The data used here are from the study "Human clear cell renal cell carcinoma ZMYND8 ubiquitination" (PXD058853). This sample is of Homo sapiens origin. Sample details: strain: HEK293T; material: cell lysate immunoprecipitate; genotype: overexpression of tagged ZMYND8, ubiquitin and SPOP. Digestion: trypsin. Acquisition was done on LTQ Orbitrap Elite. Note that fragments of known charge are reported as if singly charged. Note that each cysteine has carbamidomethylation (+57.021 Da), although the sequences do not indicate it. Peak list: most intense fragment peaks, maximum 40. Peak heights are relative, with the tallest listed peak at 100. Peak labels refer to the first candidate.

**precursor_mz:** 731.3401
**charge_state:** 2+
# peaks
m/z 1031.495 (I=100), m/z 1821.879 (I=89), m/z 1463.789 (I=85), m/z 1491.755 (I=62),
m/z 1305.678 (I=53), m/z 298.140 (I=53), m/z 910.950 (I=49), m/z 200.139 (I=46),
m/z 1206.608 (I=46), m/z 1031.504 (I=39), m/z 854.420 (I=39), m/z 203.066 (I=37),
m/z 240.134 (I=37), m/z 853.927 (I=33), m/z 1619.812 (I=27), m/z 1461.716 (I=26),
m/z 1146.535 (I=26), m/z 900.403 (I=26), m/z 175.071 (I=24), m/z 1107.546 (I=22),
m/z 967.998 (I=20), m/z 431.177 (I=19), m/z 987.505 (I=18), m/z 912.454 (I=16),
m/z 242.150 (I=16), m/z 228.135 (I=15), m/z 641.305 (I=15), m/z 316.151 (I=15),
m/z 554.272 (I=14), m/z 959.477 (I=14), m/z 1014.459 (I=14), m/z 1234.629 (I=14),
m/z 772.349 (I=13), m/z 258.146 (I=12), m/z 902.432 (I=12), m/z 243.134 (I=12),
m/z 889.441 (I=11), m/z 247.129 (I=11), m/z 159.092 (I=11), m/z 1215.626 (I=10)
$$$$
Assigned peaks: 175.07 -> a2, 203.07 -> b2, 242.15 -> y2-18, 243.13 -> y2-17, 298.14 -> b3-18, 316.15 -> b3, 431.18 -> b4, 641.31 -> int(PSFTHA), 1014.46 -> y9-17, 1031.50 -> y9, 1146.54 -> y10
Peptide candidates:
  DSLDPSFTHAMQL, fair, 70%
  other, speculative, 30%